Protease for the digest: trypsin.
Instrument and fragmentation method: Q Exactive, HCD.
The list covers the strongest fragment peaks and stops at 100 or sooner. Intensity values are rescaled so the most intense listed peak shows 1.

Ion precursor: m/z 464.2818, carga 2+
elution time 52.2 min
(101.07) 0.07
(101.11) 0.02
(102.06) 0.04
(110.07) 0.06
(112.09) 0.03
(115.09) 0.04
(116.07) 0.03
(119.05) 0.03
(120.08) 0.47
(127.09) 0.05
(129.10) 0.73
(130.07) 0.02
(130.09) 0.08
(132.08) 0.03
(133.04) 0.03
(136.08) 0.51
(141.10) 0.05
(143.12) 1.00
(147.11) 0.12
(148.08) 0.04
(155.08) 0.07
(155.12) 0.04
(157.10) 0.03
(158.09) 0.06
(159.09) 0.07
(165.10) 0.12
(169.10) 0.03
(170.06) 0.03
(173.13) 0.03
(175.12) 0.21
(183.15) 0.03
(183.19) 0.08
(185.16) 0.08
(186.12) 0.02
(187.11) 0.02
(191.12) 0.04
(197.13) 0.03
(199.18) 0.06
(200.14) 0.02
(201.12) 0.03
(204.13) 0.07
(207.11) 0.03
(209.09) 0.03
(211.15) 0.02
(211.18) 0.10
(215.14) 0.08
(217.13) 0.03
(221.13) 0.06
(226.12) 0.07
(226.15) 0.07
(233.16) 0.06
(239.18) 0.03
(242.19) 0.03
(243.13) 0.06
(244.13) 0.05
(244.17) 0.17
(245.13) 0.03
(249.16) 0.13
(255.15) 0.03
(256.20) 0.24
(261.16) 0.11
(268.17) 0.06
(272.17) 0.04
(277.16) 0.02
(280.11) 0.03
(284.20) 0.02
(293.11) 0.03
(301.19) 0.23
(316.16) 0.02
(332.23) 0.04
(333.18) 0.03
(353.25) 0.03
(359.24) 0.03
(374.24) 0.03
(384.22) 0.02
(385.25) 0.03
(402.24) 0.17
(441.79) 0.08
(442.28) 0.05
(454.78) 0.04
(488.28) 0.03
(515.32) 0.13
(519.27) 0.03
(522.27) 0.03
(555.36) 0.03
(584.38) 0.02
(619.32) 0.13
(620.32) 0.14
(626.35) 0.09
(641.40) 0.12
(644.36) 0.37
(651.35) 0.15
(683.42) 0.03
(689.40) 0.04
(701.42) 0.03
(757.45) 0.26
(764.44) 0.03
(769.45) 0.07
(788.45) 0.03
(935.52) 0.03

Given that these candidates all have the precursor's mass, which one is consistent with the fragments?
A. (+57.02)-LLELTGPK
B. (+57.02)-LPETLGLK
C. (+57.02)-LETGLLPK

(+57.02)-LLELTGPK, labeled A. b and y ions with a match: 8 for A, 3 for B and 3 for C.

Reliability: 90%
Fragment annotation:
- 143.12: a1
- 129.10: y1-H2O
- 644.36: y6
- 757.45: y7
- 256.20: a2
- 301.19: y3
- 402.24: y4
- 244.17: y2
- 249.16: y5-H2O^2
- 515.32: y5
- 147.11: y1
- 626.35: y6-H2O
- 130.09: y1-NH3
- 226.15: y2-H2O
- 102.06: immonium E
- 284.20: b2
- 384.22: y4-H2O
- 101.11: immonium K